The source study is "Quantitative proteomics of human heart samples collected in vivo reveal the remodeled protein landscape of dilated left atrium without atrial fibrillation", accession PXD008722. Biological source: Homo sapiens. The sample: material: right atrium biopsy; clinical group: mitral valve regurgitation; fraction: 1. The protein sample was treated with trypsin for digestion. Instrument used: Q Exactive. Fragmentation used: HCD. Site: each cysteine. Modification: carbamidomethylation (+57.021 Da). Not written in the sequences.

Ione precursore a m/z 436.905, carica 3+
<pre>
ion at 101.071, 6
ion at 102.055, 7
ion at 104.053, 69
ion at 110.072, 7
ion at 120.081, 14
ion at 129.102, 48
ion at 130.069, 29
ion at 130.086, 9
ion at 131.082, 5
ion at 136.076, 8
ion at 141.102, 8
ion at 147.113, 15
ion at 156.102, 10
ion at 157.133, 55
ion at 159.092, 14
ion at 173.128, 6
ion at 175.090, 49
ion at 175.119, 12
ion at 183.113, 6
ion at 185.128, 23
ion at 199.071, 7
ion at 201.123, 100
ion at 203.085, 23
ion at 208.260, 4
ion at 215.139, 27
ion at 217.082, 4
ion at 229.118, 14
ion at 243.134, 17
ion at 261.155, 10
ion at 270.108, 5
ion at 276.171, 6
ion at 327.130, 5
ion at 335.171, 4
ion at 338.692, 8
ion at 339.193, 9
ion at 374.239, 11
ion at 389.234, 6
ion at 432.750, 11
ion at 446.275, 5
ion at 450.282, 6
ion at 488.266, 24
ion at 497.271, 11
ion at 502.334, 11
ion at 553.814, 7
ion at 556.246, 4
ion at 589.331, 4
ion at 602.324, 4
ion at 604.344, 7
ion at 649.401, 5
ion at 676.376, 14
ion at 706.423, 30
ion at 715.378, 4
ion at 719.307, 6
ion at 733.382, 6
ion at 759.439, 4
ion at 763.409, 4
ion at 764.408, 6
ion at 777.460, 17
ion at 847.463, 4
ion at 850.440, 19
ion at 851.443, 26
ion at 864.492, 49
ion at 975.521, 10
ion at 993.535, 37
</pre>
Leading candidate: MAIESAGFKLNK
Reliability: high, 99%
Chemical formula: C58H97N15O17S
Monoisotopic mass: 1307.6908 Da
Explained intensity: 63%
Bond coverage: 11 of 11
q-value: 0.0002
Species: Homo sapiens
Order taken from the database: none
Ions assigned: immonium M (104.053), int. AI-CO (157.133), a2+ (175.090), y8+ (864.492), y1-H2O+ (129.102), y9+ (993.535), y6+ (706.423), int. IE-CO (215.139), y9-H2O++ (488.266), int. AI (185.128), b2+ (203.085), y7+ (777.460), int. IE (243.134), y1+ (147.113), immonium F (120.081), y3+ (374.239), y8++ (432.750), y9++ (497.271), y4+ (502.334), y2+ (261.155), y9-H2O+ (975.521), y1-NH3+ (130.086), immonium E (102.055), int. ES-H2O (199.071), y10++ (553.814), int. FK (276.171), y7++ (389.234), int. GFKL (446.275), y2++ (131.082), y5+ (649.401), y8-NH3+ (847.463), y11++ (589.331), int. ES (217.082)